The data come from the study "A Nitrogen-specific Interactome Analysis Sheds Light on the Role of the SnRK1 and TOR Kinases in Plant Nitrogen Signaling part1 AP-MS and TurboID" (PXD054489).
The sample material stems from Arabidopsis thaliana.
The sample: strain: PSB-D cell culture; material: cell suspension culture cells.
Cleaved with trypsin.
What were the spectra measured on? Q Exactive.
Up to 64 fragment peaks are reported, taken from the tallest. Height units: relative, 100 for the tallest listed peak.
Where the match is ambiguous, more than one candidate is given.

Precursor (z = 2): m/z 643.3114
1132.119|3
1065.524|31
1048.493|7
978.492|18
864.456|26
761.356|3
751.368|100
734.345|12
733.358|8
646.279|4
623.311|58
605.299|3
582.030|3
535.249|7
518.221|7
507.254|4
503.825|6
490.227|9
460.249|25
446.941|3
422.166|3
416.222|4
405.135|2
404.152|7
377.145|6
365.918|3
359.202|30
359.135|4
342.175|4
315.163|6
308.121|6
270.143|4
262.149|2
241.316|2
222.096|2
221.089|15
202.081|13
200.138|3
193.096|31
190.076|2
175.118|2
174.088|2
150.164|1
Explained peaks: y6 at 751.368, y5 at 623.311, y9 at 1065.524, a2 at 193.096, y3 at 359.202, y7 at 864.456, y4 at 460.249, y8 at 978.492, b2 at 221.089, int. SN at 202.081, y6-17 at 734.345, int. QYTP at 490.227, y6-18 at 733.358, b5 at 535.249, y9-17 at 1048.493, b4-18 at 404.152, b5-17 at 518.221, b3 at 308.121, int. SNI at 315.163, b6-17 at 646.279, y3-17 at 342.175, a5 at 507.254, y5-18 at 605.299, b4 at 422.166, b4-17 at 405.135, y2 at 262.149, y1 at 175.118, int. SN-28 at 174.088
Peptide: GYSNIQYTPSR (99%)
Intensity explained: 90%
Bond coverage: 9 of 10
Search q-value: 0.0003
Residues whose order the peaks leave open: G1-Y2